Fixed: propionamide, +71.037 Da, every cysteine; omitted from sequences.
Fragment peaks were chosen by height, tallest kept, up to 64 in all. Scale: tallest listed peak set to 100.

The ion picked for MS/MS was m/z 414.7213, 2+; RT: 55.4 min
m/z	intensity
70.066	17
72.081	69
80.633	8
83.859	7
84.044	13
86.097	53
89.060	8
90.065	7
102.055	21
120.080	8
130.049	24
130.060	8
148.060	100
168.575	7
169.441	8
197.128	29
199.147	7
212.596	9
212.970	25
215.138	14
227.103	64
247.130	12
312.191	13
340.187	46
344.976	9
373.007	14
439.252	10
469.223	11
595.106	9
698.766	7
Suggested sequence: EIPEIVE (90%)
Calculated monoisotopic mass: 827.4276 Da | Precursor mass error: +0.5 ppm | Intensity explained: 73% | Source protein: Fas apoptotic inhibitory molecule 1 (FAIM, Q0IIF6) | Organism: Bos taurus | Measured neutral mass: 827.428 Da
Peak annotations: {"70.07": "imm(P)", "72.08": "imm(V)", "84.04": "imm(E-H2O)", "86.10": "imm(L/I)", "102.06": "a(1)", "130.05": "y(1)-H2O", "148.06": "y(1)", "215.14": "a(2)", "227.10": "internal PE", "247.13": "y(2)", "312.19": "a(3)", "340.19": "b(3)", "439.25": "internal PEIV", "469.22": "b(4)"}

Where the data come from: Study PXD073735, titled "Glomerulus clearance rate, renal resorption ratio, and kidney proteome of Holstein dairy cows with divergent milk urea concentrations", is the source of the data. The origin of the sample is Bos taurus. Experimental condition: strain: German Holstein; material: kidney cortex and medulla; medium: total mixed ration, 15% crude protein. Proteins were subjected to digestion with trypsin. The instrument used was Q Exactive HF.